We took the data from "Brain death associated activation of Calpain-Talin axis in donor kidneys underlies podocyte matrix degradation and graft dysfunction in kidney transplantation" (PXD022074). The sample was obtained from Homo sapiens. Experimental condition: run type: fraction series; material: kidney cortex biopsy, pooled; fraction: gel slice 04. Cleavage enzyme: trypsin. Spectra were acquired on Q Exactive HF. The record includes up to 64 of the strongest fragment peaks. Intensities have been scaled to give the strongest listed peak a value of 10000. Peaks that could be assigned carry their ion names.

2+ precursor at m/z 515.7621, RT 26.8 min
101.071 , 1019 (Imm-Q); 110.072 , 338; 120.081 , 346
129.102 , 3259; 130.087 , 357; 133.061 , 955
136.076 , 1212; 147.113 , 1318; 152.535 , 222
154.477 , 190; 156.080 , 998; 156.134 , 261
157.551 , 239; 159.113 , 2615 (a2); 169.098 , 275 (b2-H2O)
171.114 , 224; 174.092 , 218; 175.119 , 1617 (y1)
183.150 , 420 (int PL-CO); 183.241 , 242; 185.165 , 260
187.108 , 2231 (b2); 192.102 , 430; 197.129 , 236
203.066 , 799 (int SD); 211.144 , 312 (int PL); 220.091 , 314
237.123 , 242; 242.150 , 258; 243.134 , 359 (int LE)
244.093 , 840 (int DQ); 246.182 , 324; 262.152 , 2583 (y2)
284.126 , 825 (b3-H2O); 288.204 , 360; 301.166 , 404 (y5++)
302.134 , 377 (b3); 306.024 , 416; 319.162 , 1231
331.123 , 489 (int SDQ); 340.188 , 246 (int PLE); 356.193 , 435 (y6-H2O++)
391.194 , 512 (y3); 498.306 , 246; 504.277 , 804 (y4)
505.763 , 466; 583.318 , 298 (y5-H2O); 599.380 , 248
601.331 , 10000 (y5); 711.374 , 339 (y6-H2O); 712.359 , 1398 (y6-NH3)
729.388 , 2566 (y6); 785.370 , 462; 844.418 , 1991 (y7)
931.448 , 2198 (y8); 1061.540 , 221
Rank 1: VSDQPLESR
Posterior probability: 99%
Also possible: none close
PTMs: none; Molecular formula: C42H71N13O17; Monoisotopic mass: 1029.5091 Da; Error: +0.5 ppm; Protein match: Peroxisomal bifunctional enzyme (EHHADH, Q08426); Position in protein: 188-196; Species: Homo sapiens; Measured neutral mass: 1029.510 Da